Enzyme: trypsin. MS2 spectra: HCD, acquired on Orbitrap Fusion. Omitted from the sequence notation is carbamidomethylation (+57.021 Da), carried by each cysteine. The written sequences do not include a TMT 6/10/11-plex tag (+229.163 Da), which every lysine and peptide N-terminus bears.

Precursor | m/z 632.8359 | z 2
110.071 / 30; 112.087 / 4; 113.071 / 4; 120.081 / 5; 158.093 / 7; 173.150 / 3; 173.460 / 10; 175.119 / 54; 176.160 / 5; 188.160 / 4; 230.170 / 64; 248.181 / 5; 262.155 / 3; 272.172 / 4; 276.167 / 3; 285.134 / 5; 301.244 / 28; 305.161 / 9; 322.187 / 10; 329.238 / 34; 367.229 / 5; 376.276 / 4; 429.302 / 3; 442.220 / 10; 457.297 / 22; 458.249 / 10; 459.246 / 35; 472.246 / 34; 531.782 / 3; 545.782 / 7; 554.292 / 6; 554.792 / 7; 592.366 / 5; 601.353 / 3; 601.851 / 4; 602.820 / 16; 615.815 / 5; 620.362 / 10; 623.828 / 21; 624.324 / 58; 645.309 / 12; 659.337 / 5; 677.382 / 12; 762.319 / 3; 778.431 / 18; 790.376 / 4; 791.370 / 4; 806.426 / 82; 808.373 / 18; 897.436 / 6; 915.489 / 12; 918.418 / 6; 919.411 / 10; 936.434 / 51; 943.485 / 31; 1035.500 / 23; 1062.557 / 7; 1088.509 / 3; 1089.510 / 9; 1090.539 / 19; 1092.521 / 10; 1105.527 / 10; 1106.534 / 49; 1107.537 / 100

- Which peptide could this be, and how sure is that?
  VQYGEHFR
Confidence in the match: 99%

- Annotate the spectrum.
  imm H 110.071
imm R-NH3 112.087
imm F 120.081
y1-NH3+ 158.093
y1+ 175.119
whole tag 230.170
int(HF) 285.134
a1+ 301.244
y2-NH3+ 305.161
y2+ 322.187
b1+ 329.238
a2+ 429.302
y3-NH3+ 442.220
b2+ 457.297
y3+ 459.246
b6++ 472.246
b7++ 545.782
a3+ 592.366
b3+ 620.362
precursor-H2O++ 623.828
precursor-NH3++ 624.324
y5+ 645.309
b4+ 677.382
a5+ 778.431
b5+ 806.426
y6+ 808.373
a6+ 915.489
y7-H2O+ 918.418
y7-NH3+ 919.411
y7+ 936.434
b6+ 943.485